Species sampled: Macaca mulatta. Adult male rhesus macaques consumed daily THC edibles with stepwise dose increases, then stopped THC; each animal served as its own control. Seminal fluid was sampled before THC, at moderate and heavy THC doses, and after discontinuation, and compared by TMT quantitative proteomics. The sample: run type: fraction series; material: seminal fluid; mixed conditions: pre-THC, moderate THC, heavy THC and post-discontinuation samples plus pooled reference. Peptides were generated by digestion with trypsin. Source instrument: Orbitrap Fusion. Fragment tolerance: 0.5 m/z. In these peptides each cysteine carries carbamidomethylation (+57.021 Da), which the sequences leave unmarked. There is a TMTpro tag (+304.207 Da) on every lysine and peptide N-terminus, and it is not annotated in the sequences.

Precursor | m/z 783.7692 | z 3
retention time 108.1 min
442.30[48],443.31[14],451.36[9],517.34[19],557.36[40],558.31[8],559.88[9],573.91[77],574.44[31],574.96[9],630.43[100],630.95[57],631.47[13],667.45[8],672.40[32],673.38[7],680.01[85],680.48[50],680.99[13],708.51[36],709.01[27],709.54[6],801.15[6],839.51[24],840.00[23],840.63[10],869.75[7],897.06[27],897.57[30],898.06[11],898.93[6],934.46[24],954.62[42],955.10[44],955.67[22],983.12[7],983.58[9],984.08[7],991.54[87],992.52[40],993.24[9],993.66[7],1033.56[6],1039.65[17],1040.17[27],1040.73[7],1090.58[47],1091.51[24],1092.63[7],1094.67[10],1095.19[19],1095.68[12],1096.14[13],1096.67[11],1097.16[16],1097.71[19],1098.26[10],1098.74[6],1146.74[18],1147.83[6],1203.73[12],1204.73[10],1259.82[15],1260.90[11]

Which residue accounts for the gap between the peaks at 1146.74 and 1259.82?
With a residue mass of 113.08, leucine or isoleucine (L/I) matches the gap of 113.08.

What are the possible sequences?
#1 RPFGISALIVGFDDDGIPR	near certain, 99%

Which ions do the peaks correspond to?
442.30 -> y(4), 443.31 -> y(4) iso1, 517.34 -> b(7)^2+, 557.36 -> y(5), 558.31 -> y(5) iso1, 573.91 -> b(8)^2+, 630.43 -> b(9)^2+, 672.40 -> y(6), 673.38 -> y(6) iso1, 680.01 -> b(10)^2+, 708.51 -> b(11)^2+, 839.51 -> b(13)^2+, 934.46 -> y(8), 954.62 -> b(15)^2+, 983.12 -> b(16)^2+, 991.54 -> y(9), 992.52 -> y(9) iso1, 1033.56 -> b(7), 1039.65 -> b(17)^2+, 1090.58 -> y(10), 1091.51 -> y(10) iso1, 1146.74 -> b(8), 1147.83 -> b(8) iso1, 1203.73 -> y(11), 1204.73 -> y(11) iso1, 1259.82 -> b(9), 1260.90 -> b(9) iso1

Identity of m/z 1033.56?
The peak at m/z 1033.56 belongs to b(7), i.e. the first 7 residues (RPFGISA), charge 1+.

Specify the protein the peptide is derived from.
Proteasome subunit alpha type (EGK_09595, G7NKI2), residues 133 to 151; the same sequence is also encoded elsewhere (other genes: 1).

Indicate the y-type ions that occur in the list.
y4, y5, y6, y8, y9, y10 and y11.